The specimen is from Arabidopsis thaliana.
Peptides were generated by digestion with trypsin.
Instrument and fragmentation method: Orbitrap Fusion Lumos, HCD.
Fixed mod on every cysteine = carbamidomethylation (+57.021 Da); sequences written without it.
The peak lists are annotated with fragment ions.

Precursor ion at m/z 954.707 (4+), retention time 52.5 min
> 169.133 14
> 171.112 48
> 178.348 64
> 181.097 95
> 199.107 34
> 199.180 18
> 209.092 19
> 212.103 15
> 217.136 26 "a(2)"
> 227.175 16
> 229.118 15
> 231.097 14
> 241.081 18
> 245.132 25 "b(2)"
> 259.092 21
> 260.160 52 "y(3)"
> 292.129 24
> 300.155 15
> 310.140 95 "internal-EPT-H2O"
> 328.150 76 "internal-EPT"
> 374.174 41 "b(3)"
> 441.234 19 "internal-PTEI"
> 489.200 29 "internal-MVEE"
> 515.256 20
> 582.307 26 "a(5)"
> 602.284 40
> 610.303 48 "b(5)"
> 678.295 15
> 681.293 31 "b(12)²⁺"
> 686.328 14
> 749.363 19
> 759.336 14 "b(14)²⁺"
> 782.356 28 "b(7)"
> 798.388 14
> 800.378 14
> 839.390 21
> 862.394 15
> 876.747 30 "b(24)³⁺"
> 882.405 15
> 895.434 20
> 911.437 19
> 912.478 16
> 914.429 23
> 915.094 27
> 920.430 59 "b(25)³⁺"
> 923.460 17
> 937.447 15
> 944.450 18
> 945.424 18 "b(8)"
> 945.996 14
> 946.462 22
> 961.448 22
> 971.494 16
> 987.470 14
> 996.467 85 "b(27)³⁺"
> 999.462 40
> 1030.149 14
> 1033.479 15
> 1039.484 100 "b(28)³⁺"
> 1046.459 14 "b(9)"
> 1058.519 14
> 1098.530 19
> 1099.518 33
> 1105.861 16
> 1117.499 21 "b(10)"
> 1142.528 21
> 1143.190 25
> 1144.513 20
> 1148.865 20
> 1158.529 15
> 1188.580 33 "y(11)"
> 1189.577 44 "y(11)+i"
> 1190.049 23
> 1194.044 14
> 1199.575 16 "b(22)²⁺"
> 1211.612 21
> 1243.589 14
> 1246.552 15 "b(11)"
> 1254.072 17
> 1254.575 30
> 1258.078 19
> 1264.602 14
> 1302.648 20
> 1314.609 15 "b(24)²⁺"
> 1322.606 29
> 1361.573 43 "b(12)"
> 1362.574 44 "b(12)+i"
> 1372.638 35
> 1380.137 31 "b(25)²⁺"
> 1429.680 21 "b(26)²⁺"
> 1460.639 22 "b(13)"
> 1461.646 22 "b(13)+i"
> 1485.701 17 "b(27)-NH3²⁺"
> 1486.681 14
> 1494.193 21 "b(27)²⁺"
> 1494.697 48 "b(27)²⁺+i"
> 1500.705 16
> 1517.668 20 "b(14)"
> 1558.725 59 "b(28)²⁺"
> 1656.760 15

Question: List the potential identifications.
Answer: LMEVHGDYTAEDVGVKVDRPADETMVEEPTEIIGA
Estimated confidence: 99%
Lower-ranked matches: none found

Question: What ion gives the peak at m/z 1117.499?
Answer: The ion observed at m/z 1117.499 is b(10). It represents the first 10 residues (LMEVHGDYTA), charge 1+.

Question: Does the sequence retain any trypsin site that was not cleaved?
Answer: 1 in total, after K16.